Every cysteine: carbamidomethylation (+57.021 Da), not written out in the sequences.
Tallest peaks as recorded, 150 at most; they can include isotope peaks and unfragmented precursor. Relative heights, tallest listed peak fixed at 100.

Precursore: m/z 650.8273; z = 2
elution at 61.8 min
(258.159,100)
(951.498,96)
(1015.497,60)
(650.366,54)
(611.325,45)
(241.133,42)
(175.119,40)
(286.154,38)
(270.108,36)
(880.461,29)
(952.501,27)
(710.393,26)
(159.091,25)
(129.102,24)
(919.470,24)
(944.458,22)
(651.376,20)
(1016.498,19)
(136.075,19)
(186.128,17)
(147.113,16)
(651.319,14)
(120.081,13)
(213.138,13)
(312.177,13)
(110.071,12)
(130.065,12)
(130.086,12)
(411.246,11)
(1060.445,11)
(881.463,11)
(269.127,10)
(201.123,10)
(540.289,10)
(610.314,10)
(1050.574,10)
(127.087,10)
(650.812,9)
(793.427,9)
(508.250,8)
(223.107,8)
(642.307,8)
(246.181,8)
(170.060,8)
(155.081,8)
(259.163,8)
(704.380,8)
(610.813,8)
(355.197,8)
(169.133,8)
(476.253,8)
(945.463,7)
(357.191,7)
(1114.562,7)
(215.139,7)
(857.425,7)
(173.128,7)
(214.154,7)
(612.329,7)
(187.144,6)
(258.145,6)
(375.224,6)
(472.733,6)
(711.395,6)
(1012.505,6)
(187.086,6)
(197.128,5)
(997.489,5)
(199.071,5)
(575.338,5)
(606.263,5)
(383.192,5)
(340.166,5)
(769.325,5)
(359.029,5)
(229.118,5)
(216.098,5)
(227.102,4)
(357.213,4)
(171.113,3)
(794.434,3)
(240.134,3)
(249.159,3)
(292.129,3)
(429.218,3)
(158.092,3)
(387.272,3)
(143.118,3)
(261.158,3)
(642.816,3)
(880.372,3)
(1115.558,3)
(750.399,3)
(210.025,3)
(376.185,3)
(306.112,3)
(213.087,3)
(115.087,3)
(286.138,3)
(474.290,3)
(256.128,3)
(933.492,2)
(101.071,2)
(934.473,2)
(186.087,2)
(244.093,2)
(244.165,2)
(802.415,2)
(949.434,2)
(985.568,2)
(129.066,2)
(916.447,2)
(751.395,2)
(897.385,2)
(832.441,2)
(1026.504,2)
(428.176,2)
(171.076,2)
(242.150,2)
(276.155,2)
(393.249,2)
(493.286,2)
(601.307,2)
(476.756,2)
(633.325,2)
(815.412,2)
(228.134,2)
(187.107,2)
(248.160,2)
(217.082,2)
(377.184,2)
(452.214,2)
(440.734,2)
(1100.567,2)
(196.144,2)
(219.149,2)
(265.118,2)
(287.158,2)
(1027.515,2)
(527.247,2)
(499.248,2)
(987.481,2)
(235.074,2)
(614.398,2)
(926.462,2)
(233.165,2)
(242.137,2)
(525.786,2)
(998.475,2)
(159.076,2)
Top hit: WVASM[Oxidation]VAEVHR (very strong, 99%)
Calculated mass: 1299.6394 Da
Matched intensity: 52%
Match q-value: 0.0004
Precursor neutral mass: 1299.640 Da
Ions assigned: 175.119: y1, 312.177: y2, 411.246: y3, 540.289: y4, 611.325: y5, 710.393: y6, 857.425: y7, 429.218: y7++, 944.458: y8, 472.733: y8++, 1015.497: y9, 508.250: y9++, 1114.562: y10, 286.154: b2, 357.191: b3, 158.092: y1-NH3, 793.427: y7-CH4SO, 880.461: y8-CH4SO, 440.734: y8-CH4SO++, 951.498: y9-CH4SO, 997.489: y9-H2O, 998.475: y9-NH3, 476.253: y9-CH4SO++, 499.248: y9-H2O++, 258.159: a2, 642.307: parent-NH3++, 143.118: int(VA-CO), 159.076: int(AS), 171.113: int(VA), 201.123: int(EV-CO), 229.118: int(EV), 235.074: int(SM[Oxidation]), 240.134: int(VAS-H2O), 258.145: int(VAS), 306.112: int(ASM[Oxidation]), 110.071: Imm-H, 159.091: Imm-W, 259.163: a2 13C, 287.158: b2 13C, 476.756: y9-CH4SO++ 13C, 612.329: y5 13C, 711.395: y6 13C, 794.434: y7-CH4SO 13C, 881.463: y8-CH4SO 13C, 945.463: y8 13C, 952.501: y9-CH4SO 13C, 1016.498: y9 13C, 1115.558: y10 13C

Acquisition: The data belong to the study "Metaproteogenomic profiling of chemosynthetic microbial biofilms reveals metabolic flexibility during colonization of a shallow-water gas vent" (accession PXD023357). Sample details: organism: microbial mat metagenome (Epsilon- and Gammaproteobacteria); material: filamentous microbial biofilm; setting: shallow-water marine gas vent, about 3 m depth; extract: total protein, Laemmli buffer and urea, in-gel trypsin digest; method: label-free nanoLC-MS/MS, C18, Q Exactive HF, data-dependent acquisition. The enzyme used for digestion was trypsin.